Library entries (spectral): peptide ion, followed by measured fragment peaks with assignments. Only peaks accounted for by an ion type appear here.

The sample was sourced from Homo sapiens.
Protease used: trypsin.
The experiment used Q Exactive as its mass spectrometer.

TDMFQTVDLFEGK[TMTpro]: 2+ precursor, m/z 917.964
330.11 4 b3-H2O
348.12 21 b3
407.17 5 internal MFQ
444.21 2 internal QTVD
451.32 14 y1
467.19 5 a4
477.18 2 b4-H2O
495.19 7 b4
508.34 55 y2
522.20 2 internal DMFQ
605.24 3 b5-H2O
619.37 3 y3-H2O
623.25 8 b5
637.38 56 y3
706.28 7 b6-H2O
724.30 6 b6
784.45 79 y4
805.35 6 b7-H2O
897.53 30 y5
938.39 5 b8
1012.56 100 y6
1111.63 35 y7
1212.68 36 y8
Reliability: confident

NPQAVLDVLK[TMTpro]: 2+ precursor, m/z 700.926
297.15 15 internal PQA
340.16 19 b3
394.17 26 b4-NH3
396.22 14 internal PQAV
411.20 53 b4
451.32 100 y1
482.27 9 a5
493.24 16 b5-NH3
510.27 23 b5
564.41 81 y2
606.32 8 b6-NH3
623.35 13 b6
663.47 46 y3
738.38 11 b7
778.50 62 y4
837.45 23 b8
891.58 97 y5
990.65 49 y6
1061.69 38 y7
Reliability: confident